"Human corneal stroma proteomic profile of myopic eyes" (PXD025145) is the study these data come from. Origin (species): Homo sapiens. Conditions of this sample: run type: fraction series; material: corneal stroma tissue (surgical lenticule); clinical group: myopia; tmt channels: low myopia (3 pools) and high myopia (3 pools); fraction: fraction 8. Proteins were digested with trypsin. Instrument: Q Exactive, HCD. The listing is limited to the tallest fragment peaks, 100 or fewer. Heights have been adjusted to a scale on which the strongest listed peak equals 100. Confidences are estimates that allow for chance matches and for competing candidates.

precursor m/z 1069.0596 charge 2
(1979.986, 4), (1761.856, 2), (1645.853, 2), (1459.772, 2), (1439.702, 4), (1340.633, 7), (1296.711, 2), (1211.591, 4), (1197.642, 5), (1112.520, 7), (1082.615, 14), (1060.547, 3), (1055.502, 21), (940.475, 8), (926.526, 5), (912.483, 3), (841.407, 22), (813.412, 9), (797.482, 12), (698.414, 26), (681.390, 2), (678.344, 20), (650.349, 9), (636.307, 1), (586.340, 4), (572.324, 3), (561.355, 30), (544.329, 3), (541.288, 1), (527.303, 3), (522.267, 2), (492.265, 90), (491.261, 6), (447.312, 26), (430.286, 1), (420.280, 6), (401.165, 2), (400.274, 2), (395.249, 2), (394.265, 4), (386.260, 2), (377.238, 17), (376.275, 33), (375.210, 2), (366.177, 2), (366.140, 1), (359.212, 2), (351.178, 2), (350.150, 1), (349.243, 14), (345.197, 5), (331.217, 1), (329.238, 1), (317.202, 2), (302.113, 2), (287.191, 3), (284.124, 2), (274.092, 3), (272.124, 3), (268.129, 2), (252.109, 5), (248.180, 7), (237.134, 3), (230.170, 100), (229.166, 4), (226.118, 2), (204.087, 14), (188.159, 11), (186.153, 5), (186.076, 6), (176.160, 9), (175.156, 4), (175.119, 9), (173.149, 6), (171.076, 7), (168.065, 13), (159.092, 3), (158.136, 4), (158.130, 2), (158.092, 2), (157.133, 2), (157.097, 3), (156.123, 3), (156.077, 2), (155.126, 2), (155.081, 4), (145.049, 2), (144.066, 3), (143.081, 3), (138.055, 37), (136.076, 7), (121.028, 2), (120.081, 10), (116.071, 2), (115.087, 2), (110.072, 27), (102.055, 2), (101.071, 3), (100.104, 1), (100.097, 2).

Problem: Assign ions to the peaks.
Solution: {"immonium E": 102.055, "immonium H": 110.072, "immonium F": 120.081, "immonium Y": 136.076, "GV internal": 157.097, "immonium W": 159.092, "whole tag": 230.170, "VH internal": 237.134, "HN internal": 252.109, "VDG internal": 272.124, "N[Deamidated]W internal": 302.113, "a1": 349.243, "WY internal": 350.150, "VHN internal": 351.178, "EVH internal": 366.177, "y1": 376.275, "b1": 377.238, "DGVE internal": 401.165, "y2-17": 430.286, "y2": 447.312, "b2": 492.265, "y3-17": 544.329, "y3": 561.355, "a3": 650.349, "b3": 678.344, "y4-17": 681.390, "y4": 698.414, "y5": 797.482, "a4": 813.412, "b4": 841.407, "a5": 912.483, "y6": 926.526, "b5": 940.475, "b6": 1055.502, "precursor-17^2+": 1060.547, "y8": 1082.615, "b7": 1112.520, "y9": 1197.642, "b8": 1211.591, "y10": 1296.711, "b9": 1340.633, "b10": 1439.702, "y11": 1459.772, "y12": 1645.853, "b13": 1761.856}

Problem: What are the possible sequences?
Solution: [TMT6plex]-FN[Deamidated]WYVDGVEVHNAK[TMT6plex]
Estimated probability: 0.99